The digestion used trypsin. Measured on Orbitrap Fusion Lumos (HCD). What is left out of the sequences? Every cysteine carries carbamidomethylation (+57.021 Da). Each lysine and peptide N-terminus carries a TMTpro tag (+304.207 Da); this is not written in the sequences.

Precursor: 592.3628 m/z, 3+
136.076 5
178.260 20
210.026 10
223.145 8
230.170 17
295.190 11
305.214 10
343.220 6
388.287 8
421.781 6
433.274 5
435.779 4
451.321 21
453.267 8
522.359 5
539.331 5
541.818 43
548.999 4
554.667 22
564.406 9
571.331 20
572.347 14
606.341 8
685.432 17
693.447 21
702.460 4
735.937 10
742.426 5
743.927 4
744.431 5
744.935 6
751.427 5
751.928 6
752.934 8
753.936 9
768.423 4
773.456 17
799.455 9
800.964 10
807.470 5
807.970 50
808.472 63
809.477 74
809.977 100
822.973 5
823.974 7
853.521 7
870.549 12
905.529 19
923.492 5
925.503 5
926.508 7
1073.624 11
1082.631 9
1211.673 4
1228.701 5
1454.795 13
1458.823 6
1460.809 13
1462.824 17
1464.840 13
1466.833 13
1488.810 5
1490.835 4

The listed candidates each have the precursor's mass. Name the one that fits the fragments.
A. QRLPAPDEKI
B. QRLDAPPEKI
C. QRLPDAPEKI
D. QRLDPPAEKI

Answer: A

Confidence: 99%
Fragment matches:
564.41 → y2
693.45 → y3
808.47 → y4
905.53 → y5
453.27 → y5^2
1073.62 → y7
433.27 → b1
295.19 → b2^2
702.46 → b3
870.55 → b5
435.78 → b5^2
1082.63 → b7
541.82 → b7^2
1211.67 → b8
606.34 → b8^2
572.35 → b2-NH3
685.43 → b3-NH3
343.22 → b3-NH3^2
853.52 → b5-NH3
305.21 → whole tag